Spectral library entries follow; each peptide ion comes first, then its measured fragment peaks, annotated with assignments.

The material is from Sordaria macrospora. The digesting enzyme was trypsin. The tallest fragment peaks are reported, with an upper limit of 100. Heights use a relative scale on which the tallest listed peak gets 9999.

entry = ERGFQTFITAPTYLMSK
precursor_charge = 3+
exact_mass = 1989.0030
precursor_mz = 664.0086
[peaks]
145.096 / 177 (int(TA-CO))
147.113 / 210 (y1)
159.092 / 100
171.113 / 269 (int(PT-CO))
173.092 / 106 (int(TA))
175.122 / 110
181.097 / 189 (int(PT-H2O))
185.093 / 101
187.142 / 105
196.322 / 138
196.344 / 241
197.128 / 775
199.108 / 428 (int(PT))
216.135 / 157 (y2-H2O)
221.128 / 578 (int(TF-CO))
233.164 / 380
234.145 / 507 (y2)
249.123 / 209 (int(TF))
268.165 / 158
295.655 / 185
301.839 / 141
318.146 / 105
344.160 / 495 (int(PTY-H2O))
344.199 / 314
351.171 / 622 (b6-H2O++)
360.177 / 325 (b6++)
362.169 / 938 (int(PTY))
365.185 / 920 (y3)
378.200 / 179 (int(TYL))
402.194 / 258
416.191 / 187
419.710 / 168
420.219 / 2245 (y7++)
424.705 / 1037 (b7-H2O++)
429.270 / 256
433.709 / 394 (b7++)
447.258 / 593
462.246 / 124 (a4)
475.256 / 1299 (int(PTYL))
478.269 / 969 (y4)
481.251 / 118 (b8-H2O++)
489.261 / 109
490.242 / 209 (b4)
498.239 / 141
516.248 / 105
522.765 / 155
540.775 / 521 (b9++)
568.216 / 135
588.285 / 161
590.302 / 173 (a5)
606.294 / 633 (int(PTYLM))
618.299 / 1361 (b5)
629.328 / 440
641.330 / 1121 (y5)
647.341 / 364
675.321 / 538
691.353 / 734 (a6)
693.317 / 171
701.334 / 1948 (b6-H2O)
702.322 / 169 (b6-NH3)
714.424 / 136
719.346 / 4877 (b6)
742.381 / 1022 (y6)
752.359 / 178
760.387 / 193
772.410 / 162
794.382 / 201
820.414 / 938
822.382 / 475
838.419 / 1886 (a7)
839.431 / 9999 (y7)
848.397 / 619 (b7-H2O)
866.412 / 7309 (b7)
873.426 / 220
910.471 / 2186 (y8)
951.501 / 1341 (a8)
979.501 / 1380 (b8)
1011.518 / 5361 (y9)
1020.501 / 212
1052.566 / 204
1062.530 / 1831 (b9-H2O)
1080.539 / 648 (b9)
1086.372 / 176
1123.581 / 812 (a10)
1124.597 / 1590 (y10)
1151.577 / 637 (b10)
1271.655 / 183 (y11)
$$$$
Conf.: 0.99

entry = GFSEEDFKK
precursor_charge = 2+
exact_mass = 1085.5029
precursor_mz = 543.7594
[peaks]
84.045 / 198 (immonium E-H2O)
84.081 / 1075 (immonium K-NH3)
86.097 / 399
102.055 / 203 (immonium E)
110.072 / 221
120.081 / 4323 (immonium F)
129.102 / 2462 (y1-H2O)
130.086 / 721 (y1-NH3)
136.076 / 681
147.113 / 1073 (y1)
171.077 / 162
177.102 / 9999 (a2)
189.087 / 534 (int(SE-CO))
199.071 / 247 (int(SE-H2O))
205.097 / 2383 (b2)
207.113 / 141 (int(FS-CO))
217.081 / 963 (int(SE))
235.108 / 195 (int(FS))
245.076 / 140 (int(ED))
257.198 / 222 (y2-H2O)
274.119 / 546 (b3-H2O)
275.208 / 746 (y2)
276.171 / 793 (int(FK))
292.130 / 451 (b3)
346.127 / 200 (int(SEE))
356.106 / 181 (int(EED-H2O))
374.119 / 157 (int(EED))
403.160 / 234 (b4-H2O)
422.276 / 1182 (y3)
432.707 / 336 (y7-H2O++)
441.713 / 982 (y7++)
443.139 / 154
461.150 / 542 (int(SEED))
515.248 / 264 (y8++)
526.241 / 184
534.756 / 222 (precursor-H2O++)
537.304 / 740 (y4)
580.225 / 236
590.208 / 150
608.220 / 419
648.336 / 340 (y5-H2O)
666.344 / 1980 (y5)
736.307 / 104
754.322 / 231
777.379 / 334 (y6-H2O)
795.389 / 1327 (y6)
864.406 / 318 (y7-H2O)
882.420 / 4824 (y7)
883.410 / 200
892.406 / 111
$$$$
Conf.: 0.99